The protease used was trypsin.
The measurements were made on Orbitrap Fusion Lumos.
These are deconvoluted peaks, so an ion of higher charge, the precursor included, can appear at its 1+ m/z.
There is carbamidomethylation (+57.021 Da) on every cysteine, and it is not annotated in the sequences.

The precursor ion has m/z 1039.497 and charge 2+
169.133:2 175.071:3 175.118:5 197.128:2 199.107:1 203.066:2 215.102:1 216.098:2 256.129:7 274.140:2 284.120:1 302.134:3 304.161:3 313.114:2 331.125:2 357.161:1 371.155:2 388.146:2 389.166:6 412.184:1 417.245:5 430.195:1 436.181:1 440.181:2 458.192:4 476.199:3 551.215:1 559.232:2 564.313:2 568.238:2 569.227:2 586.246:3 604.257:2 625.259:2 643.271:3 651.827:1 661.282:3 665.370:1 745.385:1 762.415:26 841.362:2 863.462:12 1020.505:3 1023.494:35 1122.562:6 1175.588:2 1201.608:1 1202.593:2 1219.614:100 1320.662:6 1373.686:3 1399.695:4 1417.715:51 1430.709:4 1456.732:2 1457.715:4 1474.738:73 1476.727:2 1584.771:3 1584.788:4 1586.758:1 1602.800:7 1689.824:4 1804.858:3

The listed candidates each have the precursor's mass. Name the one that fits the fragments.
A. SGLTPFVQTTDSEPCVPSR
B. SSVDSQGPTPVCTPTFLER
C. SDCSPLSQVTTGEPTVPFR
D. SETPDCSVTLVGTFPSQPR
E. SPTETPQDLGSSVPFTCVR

Result: B, SSVDSQGPTPVCTPTFLER.

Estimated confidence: high, 99%
Marked peaks: [(175.118, "y1"), (304.161, "y2"), (417.245, "y3"), (564.313, "y4"), (762.415, "y6"), (863.462, "y7"), (1023.494, "y8"), (1122.562, "y9"), (1219.614, "y10"), (1320.662, "y11"), (1417.715, "y12"), (1474.738, "y13"), (1602.800, "y14"), (1689.824, "y15"), (1804.858, "y16"), (175.071, "b2"), (274.140, "b3"), (389.166, "b4"), (476.199, "b5"), (604.257, "b6"), (661.282, "b7"), (745.385, "y6-NH3"), (1201.608, "y10-H2O"), (1202.593, "y10-NH3"), (651.827, "y11-H2O++"), (1399.695, "y12-H2O"), (1456.732, "y13-H2O"), (1457.715, "y13-NH3"), (1584.788, "y14-H2O"), (256.129, "b3-H2O"), (371.155, "b4-H2O"), (458.192, "b5-H2O"), (586.246, "b6-H2O"), (643.271, "b7-H2O"), (841.362, "b9-H2O"), (169.133, "internal PV-CO"), (197.128, "internal PV"), (199.107, "internal PT"), (203.066, "internal DS"), (215.102, "internal VD"), (216.098, "internal SQ"), (302.134, "internal SVD"), (313.114, "internal DSQ-H2O"), (331.125, "internal DSQ"), (357.161, "internal PVC"), (388.146, "internal DSQG"), (430.195, "internal VDSQ")]